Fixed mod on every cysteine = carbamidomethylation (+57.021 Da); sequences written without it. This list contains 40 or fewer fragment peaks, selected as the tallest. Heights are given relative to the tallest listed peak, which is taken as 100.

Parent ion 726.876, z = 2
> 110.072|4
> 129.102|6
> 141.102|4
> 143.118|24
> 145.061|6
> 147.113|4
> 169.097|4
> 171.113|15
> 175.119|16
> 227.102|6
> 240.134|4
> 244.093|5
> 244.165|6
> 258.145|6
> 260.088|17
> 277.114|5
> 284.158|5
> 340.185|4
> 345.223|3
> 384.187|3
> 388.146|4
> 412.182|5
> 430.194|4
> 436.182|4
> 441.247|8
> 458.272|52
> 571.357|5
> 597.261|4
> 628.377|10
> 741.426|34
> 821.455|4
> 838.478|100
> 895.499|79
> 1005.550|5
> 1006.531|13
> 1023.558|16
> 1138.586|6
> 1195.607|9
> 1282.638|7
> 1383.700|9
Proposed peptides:
1) GLSGDQGPP[+15.9949]GLP[+15.9949]GIR, very likely, 90%
Modifications: oxidation on P9 and oxidation on P12 | Observed mass: 1451.737 Da | Residues whose order the peaks leave open: G1-L2, G13-I14
Peak labels: 143.118: a2+; 145.061: SG internal; 171.113: b2+; 175.119: y1+; 240.134: b3-H2O+; 244.093: DQ internal; 258.145: b3+; 260.088: SGD internal; 345.223: y3+; 388.146: SGDQ internal; 412.182: b5-H2O+; 430.194: b5+; 441.247: y4-NH3+; 458.272: y4+; 571.357: y5+; 597.261: b7-H2O+; 628.377: y6+; 741.426: y7+; 821.455: y8-NH3+; 838.478: y8+; 895.499: y9+; 1006.531: y10-NH3+; 1023.558: y10+; 1138.586: y11+; 1195.607: y12+; 1282.638: y13+

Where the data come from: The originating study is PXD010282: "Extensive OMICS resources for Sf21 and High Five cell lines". Organisms in this study: Spodoptera frugiperda and Trichoplusia ni. Sample conditions: strain: Sf21; material: cells; extract: tryptic peptides, high pH reversed-phase prefractionated; method: MaxQuant Andromeda peak list, HCD FTMS. Digestion protease: trypsin. Fragment peaks have been charge-reduced to 1+ wherever their charge could be determined.